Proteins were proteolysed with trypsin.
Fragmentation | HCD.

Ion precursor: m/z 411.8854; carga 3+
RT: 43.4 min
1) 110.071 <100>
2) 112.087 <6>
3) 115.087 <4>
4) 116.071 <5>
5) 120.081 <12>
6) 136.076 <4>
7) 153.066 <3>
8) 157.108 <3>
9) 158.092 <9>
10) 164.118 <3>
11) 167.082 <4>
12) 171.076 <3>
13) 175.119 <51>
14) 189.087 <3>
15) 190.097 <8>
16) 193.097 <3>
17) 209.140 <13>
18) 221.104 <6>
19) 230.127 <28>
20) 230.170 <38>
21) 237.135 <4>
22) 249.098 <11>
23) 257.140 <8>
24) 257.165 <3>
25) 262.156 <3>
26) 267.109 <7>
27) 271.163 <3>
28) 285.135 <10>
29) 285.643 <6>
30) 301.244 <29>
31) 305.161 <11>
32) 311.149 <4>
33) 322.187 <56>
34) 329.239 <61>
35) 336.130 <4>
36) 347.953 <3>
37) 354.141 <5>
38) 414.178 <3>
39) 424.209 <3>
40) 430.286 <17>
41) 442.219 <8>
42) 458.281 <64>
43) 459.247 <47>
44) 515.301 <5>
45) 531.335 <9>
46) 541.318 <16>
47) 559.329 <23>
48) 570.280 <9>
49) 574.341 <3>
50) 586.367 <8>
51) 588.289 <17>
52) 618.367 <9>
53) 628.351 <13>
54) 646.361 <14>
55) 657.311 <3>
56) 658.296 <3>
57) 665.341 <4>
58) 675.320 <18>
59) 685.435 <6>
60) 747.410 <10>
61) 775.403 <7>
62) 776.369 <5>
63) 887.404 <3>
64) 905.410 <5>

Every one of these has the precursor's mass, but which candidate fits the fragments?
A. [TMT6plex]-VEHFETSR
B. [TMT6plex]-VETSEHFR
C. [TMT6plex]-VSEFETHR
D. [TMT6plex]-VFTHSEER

Best fit: B
The matched b and y ions number 6 for A, 13 for B, 3 for C and 3 for D.

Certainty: 99%
Peak assignments: 175.12 is y1+, 322.19 is y2+, 459.25 is y3+, 230.13 is y3++, 588.29 is y4+, 675.32 is y5+, 776.37 is y6+, 905.41 is y7+, 329.24 is b1+, 458.28 is b2+, 559.33 is b3+, 646.36 is b4+, 775.40 is b5+, 157.11 is y1-H2O+, 158.09 is y1-NH3+, 305.16 is y2-NH3+, 442.22 is y3-NH3+, 570.28 is y4-H2O+, 285.64 is y4-H2O++, 657.31 is y5-H2O+, 658.30 is y5-NH3+, 887.40 is y7-H2O+, 541.32 is b3-H2O+, 628.35 is b4-H2O+, 301.24 is a1+, 430.29 is a2+, 531.34 is a3+, 618.37 is a4+, 747.41 is a5+, 171.08 is TS-H2O internal, 189.09 is TS internal, 249.10 is EH-H2O internal, 257.14 is HF-CO internal, 267.11 is EH internal, 285.14 is HF internal, 336.13 is SEH-H2O internal, 354.14 is SEH internal, 414.18 is EHF internal, 110.07 is imm(H), 112.09 is imm(R-NH3), 120.08 is imm(F), 230.17 is cleaved tag